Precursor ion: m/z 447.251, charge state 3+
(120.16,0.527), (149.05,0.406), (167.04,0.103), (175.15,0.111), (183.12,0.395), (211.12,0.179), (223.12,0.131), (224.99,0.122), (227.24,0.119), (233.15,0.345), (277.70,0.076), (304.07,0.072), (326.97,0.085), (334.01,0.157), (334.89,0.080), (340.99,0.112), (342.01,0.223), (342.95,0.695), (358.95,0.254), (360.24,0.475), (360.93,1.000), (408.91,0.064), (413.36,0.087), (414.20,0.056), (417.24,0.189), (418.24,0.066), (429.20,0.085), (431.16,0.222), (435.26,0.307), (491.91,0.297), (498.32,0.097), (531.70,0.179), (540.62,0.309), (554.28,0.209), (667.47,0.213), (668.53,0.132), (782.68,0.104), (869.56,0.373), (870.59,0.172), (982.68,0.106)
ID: LFPLSDLHLER
Confidence: 99%
PTMs: none; Elemental formula: C62H98N16O17; Intensity explained: 50%; Backbone bonds with an ion: 9 of 10; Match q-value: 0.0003; Observed mass: 1338.731 Da; Stretches of unproven order: L1-F2
Assignments: [(120.16, "immonium F"), (175.15, "y(1)"), (233.15, "a(2)"), (277.70, "y(4) 2+"), (304.07, "y(2)"), (360.93, "y(9) 3+"), (417.24, "y(3)"), (418.24, "y(3) 13C"), (435.26, "y(7) 2+"), (491.91, "y(8) 2+"), (540.62, "y(9) 2+"), (554.28, "y(4)"), (667.47, "y(5)"), (782.68, "y(6)"), (869.56, "y(7)"), (870.59, "y(7) 13C"), (982.68, "y(8)")]

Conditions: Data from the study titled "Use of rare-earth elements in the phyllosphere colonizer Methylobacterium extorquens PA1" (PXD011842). The sample was taken from Methylorubrum extorquens PA1. The study examines how rare-earth elements such as La3+ regulate methanol dehydrogenases and other proteins in the phyllosphere bacterium Methylobacterium extorquens PA1. Proteomes of bacteria recovered from Arabidopsis thaliana leaves (in planta) were compared with those of bacteria grown on plates, and La3+-regulated proteins were identified in defined media. Protease: trypsin. Instrument and fragmentation method: Orbitrap Fusion, HCD. Fragment masses are of low resolution, good to about 0.5 m/z.